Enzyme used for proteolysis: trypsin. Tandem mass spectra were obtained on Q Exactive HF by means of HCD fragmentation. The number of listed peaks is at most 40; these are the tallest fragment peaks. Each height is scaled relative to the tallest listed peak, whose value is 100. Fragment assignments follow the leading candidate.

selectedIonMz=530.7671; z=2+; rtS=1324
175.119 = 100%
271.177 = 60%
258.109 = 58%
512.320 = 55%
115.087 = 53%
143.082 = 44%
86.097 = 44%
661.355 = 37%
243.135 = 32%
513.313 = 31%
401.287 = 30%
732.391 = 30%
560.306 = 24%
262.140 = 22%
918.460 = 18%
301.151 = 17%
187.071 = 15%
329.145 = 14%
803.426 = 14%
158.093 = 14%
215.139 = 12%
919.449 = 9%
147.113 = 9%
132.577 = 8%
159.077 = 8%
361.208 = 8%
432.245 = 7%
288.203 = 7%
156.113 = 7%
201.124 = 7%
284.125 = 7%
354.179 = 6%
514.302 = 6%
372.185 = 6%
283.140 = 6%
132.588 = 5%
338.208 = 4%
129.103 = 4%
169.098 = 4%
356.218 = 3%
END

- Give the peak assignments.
  147.113 -> y1; 262.140 -> y2; 361.208 -> y3; 432.245 -> y4; 560.306 -> y6; 661.355 -> y7; 732.391 -> y8; 803.426 -> y9; 918.460 -> y10; 143.082 -> b2; 258.109 -> b3; 329.145 -> b4; 129.103 -> y1-H2O; 115.087 -> a2; 301.151 -> a4

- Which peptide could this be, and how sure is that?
  AADAATGAAVDK [0.99]

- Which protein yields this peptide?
  Glutaredoxin-related protein 5, mitochondrial (Grx5, Q8SXQ5), residues 30 to 41.

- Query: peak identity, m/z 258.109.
  Ion b3 is the peak at m/z 258.109: the first 3 residues (AAD), charge 1+.